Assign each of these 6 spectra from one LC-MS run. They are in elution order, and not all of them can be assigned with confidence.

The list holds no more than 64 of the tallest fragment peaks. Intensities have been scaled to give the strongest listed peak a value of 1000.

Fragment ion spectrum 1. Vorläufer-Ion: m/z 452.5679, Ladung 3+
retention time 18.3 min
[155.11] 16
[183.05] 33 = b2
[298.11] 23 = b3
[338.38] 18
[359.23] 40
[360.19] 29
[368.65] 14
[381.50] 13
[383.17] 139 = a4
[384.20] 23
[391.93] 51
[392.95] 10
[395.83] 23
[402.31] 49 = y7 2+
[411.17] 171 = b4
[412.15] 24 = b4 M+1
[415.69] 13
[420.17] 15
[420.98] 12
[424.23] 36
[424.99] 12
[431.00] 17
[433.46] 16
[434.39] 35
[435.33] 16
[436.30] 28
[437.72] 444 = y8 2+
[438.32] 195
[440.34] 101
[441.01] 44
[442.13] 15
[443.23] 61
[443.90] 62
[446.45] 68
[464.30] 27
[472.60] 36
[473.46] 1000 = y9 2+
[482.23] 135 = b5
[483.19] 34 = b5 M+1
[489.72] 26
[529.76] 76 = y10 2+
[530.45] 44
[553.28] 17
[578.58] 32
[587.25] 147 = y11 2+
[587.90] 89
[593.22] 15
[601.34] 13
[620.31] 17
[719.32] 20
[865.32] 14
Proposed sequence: E(-h2o)ADLAAQEEAAKK
P(correct): 70%
Lower-ranked matches: EAD(-h2o)LAAQEEAAKK, probability 20%
Too few site-determining ions to place the modification firmly.
Measured neutral mass: 1354.682 Da

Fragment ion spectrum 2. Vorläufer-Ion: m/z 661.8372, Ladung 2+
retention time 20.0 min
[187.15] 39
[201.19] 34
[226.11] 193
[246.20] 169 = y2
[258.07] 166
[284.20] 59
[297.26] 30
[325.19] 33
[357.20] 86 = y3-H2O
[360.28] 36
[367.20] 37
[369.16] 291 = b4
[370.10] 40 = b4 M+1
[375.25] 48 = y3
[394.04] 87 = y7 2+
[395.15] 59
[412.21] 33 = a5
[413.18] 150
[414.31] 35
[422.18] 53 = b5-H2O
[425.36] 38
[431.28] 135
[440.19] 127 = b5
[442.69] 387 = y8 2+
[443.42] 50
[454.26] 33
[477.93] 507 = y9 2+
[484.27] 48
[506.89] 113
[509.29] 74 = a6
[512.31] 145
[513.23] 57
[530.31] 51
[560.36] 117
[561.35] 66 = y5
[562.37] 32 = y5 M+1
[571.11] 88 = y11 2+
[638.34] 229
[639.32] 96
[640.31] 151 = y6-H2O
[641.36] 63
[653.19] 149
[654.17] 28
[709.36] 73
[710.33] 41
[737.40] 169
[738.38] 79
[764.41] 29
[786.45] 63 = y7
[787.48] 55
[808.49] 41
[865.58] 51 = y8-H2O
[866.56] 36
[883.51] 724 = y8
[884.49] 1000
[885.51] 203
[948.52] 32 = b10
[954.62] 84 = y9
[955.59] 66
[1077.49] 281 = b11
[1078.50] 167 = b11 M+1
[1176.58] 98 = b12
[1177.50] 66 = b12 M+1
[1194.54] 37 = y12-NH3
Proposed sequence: E(-h2o)AGEAPKPGEEVK
P(correct): 45%
Lower-ranked matches: EAGE(-h2o)APKPGEEVK, probability 40%
Too few site-determining ions to place the modification firmly.
Measured neutral mass: 1321.660 Da

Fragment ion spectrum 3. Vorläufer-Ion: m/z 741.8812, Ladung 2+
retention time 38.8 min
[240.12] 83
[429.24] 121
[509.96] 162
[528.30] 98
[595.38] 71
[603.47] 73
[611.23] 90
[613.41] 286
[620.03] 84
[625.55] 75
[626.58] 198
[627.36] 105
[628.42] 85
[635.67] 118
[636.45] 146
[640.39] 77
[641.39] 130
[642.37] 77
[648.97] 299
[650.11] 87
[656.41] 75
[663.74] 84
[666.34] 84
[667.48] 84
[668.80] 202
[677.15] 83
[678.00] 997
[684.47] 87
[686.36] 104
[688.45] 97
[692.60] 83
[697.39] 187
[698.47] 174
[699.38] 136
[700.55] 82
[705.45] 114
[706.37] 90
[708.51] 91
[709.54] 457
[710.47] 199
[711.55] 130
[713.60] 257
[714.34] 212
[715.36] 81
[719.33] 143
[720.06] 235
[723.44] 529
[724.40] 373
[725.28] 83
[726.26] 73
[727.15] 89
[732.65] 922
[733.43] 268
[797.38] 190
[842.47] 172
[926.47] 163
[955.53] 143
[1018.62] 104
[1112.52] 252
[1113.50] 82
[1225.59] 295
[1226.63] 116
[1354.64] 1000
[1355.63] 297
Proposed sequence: not identified
Measured neutral mass: 1481.748 Da

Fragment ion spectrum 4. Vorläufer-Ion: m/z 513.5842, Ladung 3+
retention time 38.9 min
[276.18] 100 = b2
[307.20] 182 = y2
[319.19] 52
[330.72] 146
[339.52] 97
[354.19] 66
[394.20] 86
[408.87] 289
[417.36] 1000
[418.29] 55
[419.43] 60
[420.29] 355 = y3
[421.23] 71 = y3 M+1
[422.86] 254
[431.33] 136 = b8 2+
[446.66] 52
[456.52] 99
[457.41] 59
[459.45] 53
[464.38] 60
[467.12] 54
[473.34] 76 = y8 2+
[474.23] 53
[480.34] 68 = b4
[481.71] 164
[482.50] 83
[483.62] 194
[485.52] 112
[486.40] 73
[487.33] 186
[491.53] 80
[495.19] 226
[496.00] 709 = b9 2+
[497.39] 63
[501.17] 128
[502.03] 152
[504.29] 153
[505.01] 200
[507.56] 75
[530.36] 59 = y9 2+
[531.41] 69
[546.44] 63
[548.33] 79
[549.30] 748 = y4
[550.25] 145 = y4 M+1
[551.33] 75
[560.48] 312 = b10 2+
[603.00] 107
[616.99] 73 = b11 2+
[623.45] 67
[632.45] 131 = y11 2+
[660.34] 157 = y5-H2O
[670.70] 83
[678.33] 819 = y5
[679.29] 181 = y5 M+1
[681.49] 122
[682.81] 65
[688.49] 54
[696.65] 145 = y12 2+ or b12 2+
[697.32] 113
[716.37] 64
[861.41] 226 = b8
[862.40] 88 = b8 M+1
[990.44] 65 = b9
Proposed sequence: FKGFND(-h2o)GLEELC(cam)K
P(correct): 85%
Bond coverage: 7 of 12 | Measured neutral mass: 1537.731 Da

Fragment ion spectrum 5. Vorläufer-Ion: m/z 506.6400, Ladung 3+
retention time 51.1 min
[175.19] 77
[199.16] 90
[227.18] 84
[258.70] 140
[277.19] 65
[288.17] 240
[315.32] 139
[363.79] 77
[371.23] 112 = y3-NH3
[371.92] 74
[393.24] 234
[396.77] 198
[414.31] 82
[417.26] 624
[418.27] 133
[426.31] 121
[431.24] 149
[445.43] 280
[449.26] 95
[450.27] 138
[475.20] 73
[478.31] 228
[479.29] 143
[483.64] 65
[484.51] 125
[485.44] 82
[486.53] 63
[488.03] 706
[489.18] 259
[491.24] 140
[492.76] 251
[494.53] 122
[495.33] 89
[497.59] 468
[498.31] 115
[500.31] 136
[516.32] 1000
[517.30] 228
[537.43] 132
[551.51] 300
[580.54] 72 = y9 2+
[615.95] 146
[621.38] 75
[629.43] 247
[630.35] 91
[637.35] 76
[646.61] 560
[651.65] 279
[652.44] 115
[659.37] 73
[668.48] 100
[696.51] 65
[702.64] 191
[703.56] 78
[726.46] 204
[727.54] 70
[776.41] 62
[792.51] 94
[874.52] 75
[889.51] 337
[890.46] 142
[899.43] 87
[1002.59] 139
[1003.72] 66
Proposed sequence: EDLRLM(ox)LIELKK at M+1
P(correct): 60%
Lower-ranked matches: IIFQQLKRSQTR, probability 15%
The fragments do not clearly separate these candidates.
Measured neutral mass: 1516.898 Da (M+1 peak)

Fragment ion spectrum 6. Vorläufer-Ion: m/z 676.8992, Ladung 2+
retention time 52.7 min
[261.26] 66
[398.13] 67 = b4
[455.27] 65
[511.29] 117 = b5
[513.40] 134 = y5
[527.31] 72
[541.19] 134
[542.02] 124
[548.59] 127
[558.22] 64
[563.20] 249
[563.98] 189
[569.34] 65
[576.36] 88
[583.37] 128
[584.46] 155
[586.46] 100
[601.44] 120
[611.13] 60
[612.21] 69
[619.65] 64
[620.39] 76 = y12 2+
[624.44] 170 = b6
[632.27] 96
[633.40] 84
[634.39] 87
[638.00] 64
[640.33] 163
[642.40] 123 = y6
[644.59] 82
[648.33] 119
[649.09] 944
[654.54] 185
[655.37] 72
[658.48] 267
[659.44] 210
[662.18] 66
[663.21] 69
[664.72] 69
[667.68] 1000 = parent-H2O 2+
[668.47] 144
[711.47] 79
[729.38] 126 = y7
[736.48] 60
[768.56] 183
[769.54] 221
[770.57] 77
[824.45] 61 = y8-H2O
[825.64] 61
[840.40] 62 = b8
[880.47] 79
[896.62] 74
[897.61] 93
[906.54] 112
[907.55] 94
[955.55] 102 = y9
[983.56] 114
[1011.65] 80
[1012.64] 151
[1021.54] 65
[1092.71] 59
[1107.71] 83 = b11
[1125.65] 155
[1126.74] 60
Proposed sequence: (ac)-AGNILLSEPGLVK
P(correct): 85%
Bond coverage: 7 of 12 | Measured neutral mass: 1351.784 Da

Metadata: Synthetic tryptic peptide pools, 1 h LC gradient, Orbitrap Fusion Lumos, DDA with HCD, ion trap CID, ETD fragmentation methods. Sample details: run type: standard; material: synthetic tryptic peptide pool. Dissociation method: CID. Expect fragment mass errors of up to 0.5 m/z. Source: synthetic peptides.